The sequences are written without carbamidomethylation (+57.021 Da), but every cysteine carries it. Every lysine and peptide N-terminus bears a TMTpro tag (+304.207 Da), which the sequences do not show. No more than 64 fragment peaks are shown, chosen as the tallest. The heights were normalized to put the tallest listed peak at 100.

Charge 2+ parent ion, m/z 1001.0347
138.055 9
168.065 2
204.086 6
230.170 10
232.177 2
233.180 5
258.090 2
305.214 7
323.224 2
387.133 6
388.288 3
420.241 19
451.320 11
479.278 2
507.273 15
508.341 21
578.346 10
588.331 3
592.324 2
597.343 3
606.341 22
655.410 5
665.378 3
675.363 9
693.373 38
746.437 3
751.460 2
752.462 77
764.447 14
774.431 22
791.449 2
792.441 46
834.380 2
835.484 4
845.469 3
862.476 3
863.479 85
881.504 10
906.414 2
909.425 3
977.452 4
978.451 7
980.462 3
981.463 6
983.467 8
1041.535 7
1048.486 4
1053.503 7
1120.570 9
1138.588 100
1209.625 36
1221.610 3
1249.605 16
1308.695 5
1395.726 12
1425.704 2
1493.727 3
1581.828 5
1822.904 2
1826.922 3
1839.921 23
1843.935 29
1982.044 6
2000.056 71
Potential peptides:
- DSVSVAPCEPFGK (0.99)
Mods: only the fixed ones
Chemical formula: C76[13C]14H143N17[15N]4O27S
Precursor mass error: +0.7 ppm
Share of listed intensity explained: 73%
Backbone bonds with an ion: 12 of 12
Precursor neutral mass: 2000.055 Da
Residues whose order the peaks leave open: none
Peak annotations: y_1 at 451.320 | y_2 at 508.341 | y_3 at 655.410 | y_4 at 752.462 | y_5 at 881.504 | y_6 at 1041.535 | y_7 at 1138.588 | y_8 at 1209.625 | y_9 at 1308.695 | y_10 at 1395.726 | y_12 at 1581.828 | b_1 at 420.241 | b_2 at 507.273 | b_3 at 606.341 | b_4 at 693.373 | b_5 at 792.441 | b_6 at 863.479 | b_8 at 1120.570 | b_9 at 1249.605 | b_11 at 1493.727 | b_3-H2O at 588.331 | b_4-H2O at 675.363 | b_5-H2O at 774.431 | b_6-H2O at 845.469 | a_2 at 479.278 | a_3 at 578.346 | a_4 at 665.378 | a_5 at 764.447 | a_6 at 835.484 | a_9 at 1221.610 | internal-PC at 258.090 | internal-PCE at 387.133 | intact tag at 305.214

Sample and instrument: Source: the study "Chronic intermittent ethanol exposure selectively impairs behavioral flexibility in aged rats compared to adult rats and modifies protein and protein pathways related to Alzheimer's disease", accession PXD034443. Taxonomy: Rattus norvegicus. Sample details: material: hippocampus; time: young adult (8 weeks old at start); tmt mix: ethanol gavage and water gavage rats; fraction: 23. Digested with trypsin. Tandem mass spectra were obtained on Q Exactive HF.